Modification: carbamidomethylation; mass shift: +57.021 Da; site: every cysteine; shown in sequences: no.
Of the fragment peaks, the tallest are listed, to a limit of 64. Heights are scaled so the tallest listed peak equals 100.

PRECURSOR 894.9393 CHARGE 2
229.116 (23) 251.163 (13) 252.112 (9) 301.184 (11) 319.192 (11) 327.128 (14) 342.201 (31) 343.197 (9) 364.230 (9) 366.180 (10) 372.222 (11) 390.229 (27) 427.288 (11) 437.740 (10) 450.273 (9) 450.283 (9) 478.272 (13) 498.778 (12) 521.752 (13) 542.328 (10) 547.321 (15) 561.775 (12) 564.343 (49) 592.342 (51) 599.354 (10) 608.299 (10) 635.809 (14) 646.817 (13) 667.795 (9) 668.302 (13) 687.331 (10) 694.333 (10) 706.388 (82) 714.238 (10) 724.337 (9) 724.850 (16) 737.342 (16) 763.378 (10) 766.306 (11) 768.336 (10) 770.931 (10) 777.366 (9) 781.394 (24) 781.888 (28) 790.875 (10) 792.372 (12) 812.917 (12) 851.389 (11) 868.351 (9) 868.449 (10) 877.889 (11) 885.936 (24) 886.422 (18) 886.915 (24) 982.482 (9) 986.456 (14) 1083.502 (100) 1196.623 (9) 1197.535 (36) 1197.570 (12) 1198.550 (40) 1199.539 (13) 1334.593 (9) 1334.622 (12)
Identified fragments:
1083.502: y10+
706.388: b6+
592.342: b5+
564.343: a5+
1197.535: y11+
342.201: b3+
390.229: y4+
885.936: p-H2O++
229.116: b2+
886.422: p-NH3++
986.456: y9+
668.302: y12++ 13C
478.272: internal LLHN
319.192: y3+
372.222: y4-H2O+
301.184: y3-H2O+
768.336: y7+
437.740: b8++
608.299: y6+
777.366: b14-H2O++
667.795: y12++
1334.593: y12+
724.337: y13++
364.230: internal LLH
Best hit: VELLHNPAFCSMATAK
Match confidence: 99%
Formula: C78H125N21O23S2
Calculated monoisotopic mass: 1787.8699 Da
Precursor error: -3.2 ppm
Explained intensity: 53%
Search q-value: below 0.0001
Taxon: Mus musculus
Neutral mass: 1787.864 Da
Order not shown by the fragments: V1-E2, S11-M12, T14-K16

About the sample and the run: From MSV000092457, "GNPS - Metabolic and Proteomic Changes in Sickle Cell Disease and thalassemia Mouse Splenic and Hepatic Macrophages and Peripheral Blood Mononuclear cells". Source species: Mus musculus. Recorded for this sample: material: spleen macrophages; health: beta-thalassemia; genotype: Hbbth3/+ (heterozygous beta1/beta2 globin deletion). The proteins had been digested by trypsin. Data were collected on timsTOF Pro 2.